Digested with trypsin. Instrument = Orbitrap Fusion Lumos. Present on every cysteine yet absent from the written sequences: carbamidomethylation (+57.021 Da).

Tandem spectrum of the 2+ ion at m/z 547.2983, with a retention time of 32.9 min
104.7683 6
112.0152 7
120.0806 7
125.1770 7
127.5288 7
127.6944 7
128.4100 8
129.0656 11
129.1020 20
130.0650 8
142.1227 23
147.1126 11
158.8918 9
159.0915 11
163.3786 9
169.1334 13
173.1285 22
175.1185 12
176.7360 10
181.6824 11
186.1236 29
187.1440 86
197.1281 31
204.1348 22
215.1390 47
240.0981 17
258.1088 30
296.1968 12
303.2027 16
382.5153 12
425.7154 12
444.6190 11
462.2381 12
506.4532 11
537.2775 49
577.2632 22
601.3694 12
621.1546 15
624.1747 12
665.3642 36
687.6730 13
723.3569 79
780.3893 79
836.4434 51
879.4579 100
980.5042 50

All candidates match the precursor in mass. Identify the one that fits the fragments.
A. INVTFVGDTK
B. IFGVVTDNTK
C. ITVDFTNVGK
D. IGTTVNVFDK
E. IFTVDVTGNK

Best fit: C

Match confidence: almost certain, 99%
Fragment matches:
* 120.0806 = immonium F
* 129.1020 = y1-H2O
* 147.1126 = y1
* 186.1236 = y2-H2O
* 187.1440 = a2
* 197.1281 = b2-H2O
* 204.1348 = y2
* 215.1390 = b2
* 296.1968 = b3-H2O
* 303.2027 = y3
* 462.2381 = int FTNV
* 665.3642 = y6
* 780.3893 = y7
* 879.4579 = y8
* 980.5042 = y9